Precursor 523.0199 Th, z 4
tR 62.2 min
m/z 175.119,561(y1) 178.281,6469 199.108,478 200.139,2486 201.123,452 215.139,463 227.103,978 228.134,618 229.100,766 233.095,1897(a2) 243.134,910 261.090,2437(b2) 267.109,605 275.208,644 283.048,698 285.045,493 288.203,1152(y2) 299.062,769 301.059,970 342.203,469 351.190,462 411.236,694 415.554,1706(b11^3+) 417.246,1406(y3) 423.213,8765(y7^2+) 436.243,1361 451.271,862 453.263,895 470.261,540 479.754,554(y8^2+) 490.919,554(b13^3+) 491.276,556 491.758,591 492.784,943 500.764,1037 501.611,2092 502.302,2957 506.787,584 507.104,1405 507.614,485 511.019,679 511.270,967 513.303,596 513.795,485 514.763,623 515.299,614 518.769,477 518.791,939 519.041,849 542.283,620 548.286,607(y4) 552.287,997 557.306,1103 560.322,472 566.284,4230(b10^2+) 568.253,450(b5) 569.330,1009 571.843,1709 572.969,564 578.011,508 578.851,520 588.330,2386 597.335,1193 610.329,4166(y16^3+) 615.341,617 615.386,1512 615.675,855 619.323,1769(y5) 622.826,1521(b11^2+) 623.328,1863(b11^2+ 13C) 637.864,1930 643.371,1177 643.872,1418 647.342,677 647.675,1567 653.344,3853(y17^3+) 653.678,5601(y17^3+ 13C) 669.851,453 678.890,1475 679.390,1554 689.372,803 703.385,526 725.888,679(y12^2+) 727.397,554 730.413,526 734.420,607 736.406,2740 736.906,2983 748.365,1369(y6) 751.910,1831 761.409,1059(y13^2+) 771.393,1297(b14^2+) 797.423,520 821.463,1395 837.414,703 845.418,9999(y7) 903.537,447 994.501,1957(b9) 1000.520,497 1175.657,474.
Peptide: MEIGHALIEHIPEAMEIR 99%
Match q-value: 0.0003
Organism: Bacillus subtilis
Measured neutral mass: 2088.050 Da
Probably mixed in: NLIEVPMVGTTIPHEIIGR, 4+, precursor 523.04. Ions: b2 228.134, b4 470.261, b5 569.330, b7 797.423, y7 821.463

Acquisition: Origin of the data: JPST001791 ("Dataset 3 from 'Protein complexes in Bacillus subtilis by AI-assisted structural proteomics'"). Sample: Bacillus subtilis subsp. subtilis str. 168. Recorded for this sample: strain: 168; material: cells, soluble proteome; treatment: in-cell crosslinking with DSSO; extract: crosslinked peptides enriched by cation exchange and size exclusion chromatography. The peptides come from proteins digested with trypsin. The instrument used was Orbitrap Fusion Lumos.